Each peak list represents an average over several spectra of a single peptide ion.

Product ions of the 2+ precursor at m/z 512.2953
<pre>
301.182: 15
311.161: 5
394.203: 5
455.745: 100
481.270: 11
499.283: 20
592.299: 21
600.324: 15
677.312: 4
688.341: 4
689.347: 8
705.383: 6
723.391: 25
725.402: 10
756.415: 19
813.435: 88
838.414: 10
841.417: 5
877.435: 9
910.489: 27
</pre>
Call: LPGGVTPTPGK [99%]
Theoretical neutral mass: 1022.5760 Da
Intensity explained: 81%
Bonds covered: 6 of 10
Residues the ladder does not order: G4-V5, P7-T8, P9-K11
Peaks accounted for: 301.182 y(3) | 499.283 y(5) | 600.324 y(6) | 756.415 y(8) | 813.435 y(9) | 910.489 y(10) | 455.745 y(10) 2+ | 723.391 b(8) | 481.270 y(5)-H2O | 705.383 b(8)-H2O | 311.161 int. PGGV

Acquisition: Organism(s): Zea mays. These are CID spectra.